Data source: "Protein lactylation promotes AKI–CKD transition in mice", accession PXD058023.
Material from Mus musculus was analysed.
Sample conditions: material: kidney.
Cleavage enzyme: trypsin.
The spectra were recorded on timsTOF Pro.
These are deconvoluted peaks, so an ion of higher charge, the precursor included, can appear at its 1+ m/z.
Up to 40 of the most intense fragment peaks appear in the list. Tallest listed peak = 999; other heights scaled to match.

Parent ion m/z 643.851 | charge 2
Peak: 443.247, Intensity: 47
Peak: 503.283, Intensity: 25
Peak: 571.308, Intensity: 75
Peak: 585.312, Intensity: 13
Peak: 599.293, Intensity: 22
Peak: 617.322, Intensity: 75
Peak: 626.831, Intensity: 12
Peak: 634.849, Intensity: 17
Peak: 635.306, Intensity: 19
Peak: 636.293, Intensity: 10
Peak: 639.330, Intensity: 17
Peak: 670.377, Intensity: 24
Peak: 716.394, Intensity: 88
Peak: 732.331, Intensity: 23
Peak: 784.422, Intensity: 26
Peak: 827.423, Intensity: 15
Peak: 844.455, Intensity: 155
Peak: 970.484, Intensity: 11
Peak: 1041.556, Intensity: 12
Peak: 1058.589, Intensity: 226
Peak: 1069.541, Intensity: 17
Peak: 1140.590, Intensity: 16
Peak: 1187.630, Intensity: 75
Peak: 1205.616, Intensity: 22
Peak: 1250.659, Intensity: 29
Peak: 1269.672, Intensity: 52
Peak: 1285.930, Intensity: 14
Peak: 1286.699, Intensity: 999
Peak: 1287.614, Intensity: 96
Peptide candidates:
  VEK(hib)QVNDAVAK (probable)
Modifications: hydroxyisobutyrylation on K3; Formula: C55H95N15O20; From protein: Succinate-semialdehyde dehydrogenase, mitochondrial (Aldh5a1, Q8BWF0); Protein positions: 380-390; Taxon: Mus musculus; Observed mass: 1285.687 Da
Assigned peaks:
y5	503.283
y6	617.322
y7	716.394
y8	844.455
y9	1058.589
y10	1187.630
b3	443.247
b4	571.308
b5	670.377
b6	784.422
b8	970.484
b9	1069.541
b10	1140.590
y8-NH3	827.423
y9-NH3	1041.556
y10-H2O++	585.312
p-H2O++	634.849
p	1286.699